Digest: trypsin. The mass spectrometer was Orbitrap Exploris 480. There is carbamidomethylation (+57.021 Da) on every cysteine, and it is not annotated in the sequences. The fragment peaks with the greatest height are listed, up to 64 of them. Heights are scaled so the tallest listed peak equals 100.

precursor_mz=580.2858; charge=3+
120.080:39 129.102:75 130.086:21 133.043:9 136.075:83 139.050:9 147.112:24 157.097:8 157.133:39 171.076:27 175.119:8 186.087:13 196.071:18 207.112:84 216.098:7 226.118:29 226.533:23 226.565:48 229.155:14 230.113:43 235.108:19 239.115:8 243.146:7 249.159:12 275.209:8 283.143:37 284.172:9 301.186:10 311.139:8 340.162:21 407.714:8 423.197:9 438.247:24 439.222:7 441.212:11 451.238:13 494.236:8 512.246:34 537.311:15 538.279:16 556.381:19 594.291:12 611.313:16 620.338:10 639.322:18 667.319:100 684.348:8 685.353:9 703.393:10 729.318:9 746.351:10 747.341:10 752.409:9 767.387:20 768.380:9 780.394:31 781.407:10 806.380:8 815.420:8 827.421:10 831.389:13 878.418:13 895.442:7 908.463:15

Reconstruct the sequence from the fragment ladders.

The precursor at m/z 580.2858 with charge 3+ has a neutral mass of 1737.836 Da.

y ions in order from the C-terminus, measured from water plus a proton (19.018):
y1 147.112: +128.094 = K
y2 284.172: +137.060 = H
y4 438.247: +154.075 = perhaps G + P (order unknown)
y5 537.311: +99.064 = V
y6 684.348: +147.037 = M(+15.99)
y7 831.389: +147.041 = M(+15.99)
Last y -> MH+ (whole peptide): 907.45 = an unassigned stretch

b series | from N-terminus | start H+ (1.007):
b? 451.238: +450.231 = an unassigned stretch
b? 538.279: +87.041 = S
b? 667.319: +129.040 = E
b? 780.394: +113.075 = L/I
b? 908.463: +128.069 = Q

The steps fix <450.231>SELQM(+15.99)M(+15.99)V<154.075>HK, where a mass stands for residues that they leave open. L = Leu or Ile.

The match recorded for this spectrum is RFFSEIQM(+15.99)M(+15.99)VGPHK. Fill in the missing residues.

Gap 450.231 -> RFF (450.238)
Gap 154.075 -> GP (154.074)
Calculated mass 1737.833 Da; observed 1737.836 Da.

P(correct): 0.99
Interpreted peaks: 120.080 is imm F, 129.102 is y1-H2O, 130.086 is y1-NH3, 147.112 is y1, 284.172 is y2, 438.247 is y4, 451.238 is b3, 537.311 is y5, 538.279 is b4, 639.322 is a5, 667.319 is b5, 684.348 is y6, 752.409 is a6, 767.387 is y7-CH4SO, 780.394 is b6, 831.389 is y7, 895.442 is y8-CH4SO, 908.463 is b7